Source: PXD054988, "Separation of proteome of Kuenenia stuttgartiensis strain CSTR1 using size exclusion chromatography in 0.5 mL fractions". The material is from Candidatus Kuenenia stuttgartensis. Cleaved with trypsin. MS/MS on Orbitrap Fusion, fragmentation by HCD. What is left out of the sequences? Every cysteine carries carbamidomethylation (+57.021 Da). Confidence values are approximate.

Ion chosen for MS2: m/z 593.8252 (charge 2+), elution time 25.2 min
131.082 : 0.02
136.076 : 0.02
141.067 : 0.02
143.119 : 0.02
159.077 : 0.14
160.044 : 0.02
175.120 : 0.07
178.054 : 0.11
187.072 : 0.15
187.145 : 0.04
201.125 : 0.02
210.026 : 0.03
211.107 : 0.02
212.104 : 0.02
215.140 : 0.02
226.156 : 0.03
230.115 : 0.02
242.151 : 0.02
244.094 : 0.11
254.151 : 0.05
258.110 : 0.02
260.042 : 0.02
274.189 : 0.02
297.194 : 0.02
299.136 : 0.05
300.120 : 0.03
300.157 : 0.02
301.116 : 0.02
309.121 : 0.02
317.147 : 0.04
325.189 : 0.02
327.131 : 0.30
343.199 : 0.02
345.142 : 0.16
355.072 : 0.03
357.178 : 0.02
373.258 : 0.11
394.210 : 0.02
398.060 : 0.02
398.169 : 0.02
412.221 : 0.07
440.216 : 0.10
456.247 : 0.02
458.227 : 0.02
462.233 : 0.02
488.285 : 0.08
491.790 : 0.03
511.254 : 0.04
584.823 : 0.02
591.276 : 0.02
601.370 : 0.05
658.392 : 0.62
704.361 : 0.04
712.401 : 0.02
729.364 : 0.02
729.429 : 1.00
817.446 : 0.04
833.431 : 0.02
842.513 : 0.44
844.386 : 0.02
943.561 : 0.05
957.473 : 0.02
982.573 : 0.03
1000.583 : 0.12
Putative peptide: DAGTIAGLDVVR (almost certain)
Mods: none
Precursor error: +0.4 ppm
Explained intensity: 80%
Bonds covered: 10 of 11
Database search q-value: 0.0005
Peak annotations:
729.429,y7
658.392,y6
842.513,y8
327.131,b4-H2O
345.142,b4
187.072,b2
159.077,a2
1000.583,y10
244.094,b3
373.258,y3
440.216,b5-H2O
488.285,y4
175.120,y1
601.370,y5
943.561,y9
511.254,b6-H2O
317.147,a4
187.145,int. TI-CO
491.790,y10-H2O 2+
982.573,y10-H2O
215.140,int. TI
230.115,int. AGT
274.189,y2
712.401,y7-NH3
212.104,int. AGT-H2O
343.199,int. AGTI
584.823,precursor-H2O 2+
242.151,int. IAG
357.178,int. AGLD
458.227,b5